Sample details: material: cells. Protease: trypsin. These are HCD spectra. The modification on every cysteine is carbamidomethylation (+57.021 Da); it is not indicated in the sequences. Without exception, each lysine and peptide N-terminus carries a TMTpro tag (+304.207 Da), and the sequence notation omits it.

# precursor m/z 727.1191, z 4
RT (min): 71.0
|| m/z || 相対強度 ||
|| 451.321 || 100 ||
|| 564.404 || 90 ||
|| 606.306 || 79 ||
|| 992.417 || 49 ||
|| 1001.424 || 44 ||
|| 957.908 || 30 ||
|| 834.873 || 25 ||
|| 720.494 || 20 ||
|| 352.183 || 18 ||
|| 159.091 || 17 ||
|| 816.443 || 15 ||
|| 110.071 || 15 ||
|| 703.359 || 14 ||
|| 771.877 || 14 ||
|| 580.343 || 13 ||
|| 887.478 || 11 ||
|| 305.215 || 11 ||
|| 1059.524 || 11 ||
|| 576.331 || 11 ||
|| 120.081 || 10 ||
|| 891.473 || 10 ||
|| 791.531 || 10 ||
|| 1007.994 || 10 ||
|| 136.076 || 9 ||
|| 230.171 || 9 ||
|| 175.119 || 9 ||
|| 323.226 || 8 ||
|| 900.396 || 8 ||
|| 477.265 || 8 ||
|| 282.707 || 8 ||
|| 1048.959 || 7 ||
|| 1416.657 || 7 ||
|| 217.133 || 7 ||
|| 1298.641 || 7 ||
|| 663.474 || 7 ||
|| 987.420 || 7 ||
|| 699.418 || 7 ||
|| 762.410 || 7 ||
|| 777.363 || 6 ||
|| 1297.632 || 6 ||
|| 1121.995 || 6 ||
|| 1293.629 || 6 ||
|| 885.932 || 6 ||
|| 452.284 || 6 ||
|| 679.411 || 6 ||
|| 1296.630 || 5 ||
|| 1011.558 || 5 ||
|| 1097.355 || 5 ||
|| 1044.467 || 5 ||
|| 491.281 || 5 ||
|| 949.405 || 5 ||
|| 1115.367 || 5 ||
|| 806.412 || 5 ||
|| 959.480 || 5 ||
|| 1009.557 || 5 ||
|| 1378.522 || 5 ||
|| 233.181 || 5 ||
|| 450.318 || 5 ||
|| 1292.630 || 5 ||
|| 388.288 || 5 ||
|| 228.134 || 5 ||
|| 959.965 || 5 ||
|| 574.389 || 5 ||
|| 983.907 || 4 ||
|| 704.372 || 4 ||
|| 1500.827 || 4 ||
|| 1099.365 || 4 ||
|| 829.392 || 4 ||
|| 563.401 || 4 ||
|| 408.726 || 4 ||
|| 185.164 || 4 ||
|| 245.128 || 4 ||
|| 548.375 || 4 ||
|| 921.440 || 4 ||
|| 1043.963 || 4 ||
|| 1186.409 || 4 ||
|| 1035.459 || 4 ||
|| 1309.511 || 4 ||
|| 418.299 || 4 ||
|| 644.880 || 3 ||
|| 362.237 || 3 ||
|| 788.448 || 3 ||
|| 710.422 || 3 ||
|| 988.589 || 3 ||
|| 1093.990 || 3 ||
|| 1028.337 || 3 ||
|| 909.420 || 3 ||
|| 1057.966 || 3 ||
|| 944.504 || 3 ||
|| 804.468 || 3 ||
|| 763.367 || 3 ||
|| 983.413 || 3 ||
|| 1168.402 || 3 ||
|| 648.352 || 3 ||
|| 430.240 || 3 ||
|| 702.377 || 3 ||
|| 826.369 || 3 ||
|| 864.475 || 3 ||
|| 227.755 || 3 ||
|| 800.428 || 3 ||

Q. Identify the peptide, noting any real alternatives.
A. GEDPLAGDQNDHDMDSIAGVLK (0.99)

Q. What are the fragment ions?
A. imm. H 110.071, internal AGV 228.134, y2^2 282.707, cleaved tag 305.215, b1 362.237, y1 451.321, b2 491.281, y2 564.404, b3 606.306, y3 663.474, b4 703.359, y4 720.494, b12^2 777.363, a5 788.448, y5 791.531, b5 816.443, b13-NH3^2 826.369, b13^2 834.873, b6 887.478, b14^2 900.396, b7 944.504, b15^2 957.908, b16-H2O^2 992.417, b16^2 1001.424, b17-H2O^2 1048.959, b17^2 1057.966, b8 1059.524, b19^2 1121.995, b11 1416.657

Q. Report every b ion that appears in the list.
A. b1, b2, b3, b4, b5, b6, b7, b8, b11, b12, b13, b14, b15, b16, b17 and b19.

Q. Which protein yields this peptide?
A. SLIT-ROBO Rho GTPase-activating protein 2 (SRGAP2, O75044), residues 545 to 566.

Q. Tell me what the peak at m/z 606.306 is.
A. The peak at m/z 606.306 is assigned to b3, which represents the first 3 residues (GED), charge 1+.